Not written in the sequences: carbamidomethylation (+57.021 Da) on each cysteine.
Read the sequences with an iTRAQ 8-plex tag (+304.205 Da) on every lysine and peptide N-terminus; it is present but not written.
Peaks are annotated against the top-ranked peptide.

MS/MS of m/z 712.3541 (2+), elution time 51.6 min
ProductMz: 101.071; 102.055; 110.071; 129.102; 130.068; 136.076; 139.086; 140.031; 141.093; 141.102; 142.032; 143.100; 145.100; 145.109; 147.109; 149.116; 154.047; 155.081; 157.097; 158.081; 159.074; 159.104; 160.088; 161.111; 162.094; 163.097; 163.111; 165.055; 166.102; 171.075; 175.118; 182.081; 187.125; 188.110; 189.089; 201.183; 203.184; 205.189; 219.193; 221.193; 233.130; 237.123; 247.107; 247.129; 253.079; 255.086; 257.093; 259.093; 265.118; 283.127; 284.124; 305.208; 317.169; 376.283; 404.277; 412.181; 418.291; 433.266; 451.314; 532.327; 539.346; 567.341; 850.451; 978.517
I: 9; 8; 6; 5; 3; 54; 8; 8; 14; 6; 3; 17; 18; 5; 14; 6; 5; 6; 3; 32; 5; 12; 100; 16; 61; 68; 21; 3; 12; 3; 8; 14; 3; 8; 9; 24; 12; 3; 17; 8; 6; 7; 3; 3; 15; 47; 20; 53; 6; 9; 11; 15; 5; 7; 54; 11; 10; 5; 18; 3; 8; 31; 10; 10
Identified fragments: 182.08: y1 +Y; 283.13: y2 +T; 404.28: b1 +V; 567.34: b2 +Y; 850.45: b5 +PGE; 978.52: b6 +Q; 265.12: y2-H2O; 376.28: a1; 539.35: a2; 284.12: int. PGE; 412.18: int. PGEQ; 101.07: imm Q; 102.06: imm E; 136.08: imm Y
Top hit: VYPGEQYTY (prob. 99%)
PTMs: only the fixed ones; Elemental formula: C60[13C]7H94N13[15N]O20; Calculated monoisotopic mass: 1422.6974 Da; Error: -2.6 ppm; Bonds covered: 6 of 8; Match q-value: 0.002; From protein: Ceruloplasmin (CP, P00450); Location: 149-157; Protein's organism: Homo sapiens; Measured neutral mass: 1422.694 Da; Cleavage: one end was not made by the enzyme; Order not fixed by the main ion series: P3-E5

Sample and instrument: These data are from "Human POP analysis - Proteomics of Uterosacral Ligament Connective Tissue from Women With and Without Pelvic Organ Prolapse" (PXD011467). The sample derives from Homo sapiens. Recorded for this sample: material: uterosacral ligament connective tissue. The protein sample was treated with trypsin for digestion. Instrument: Q Exactive.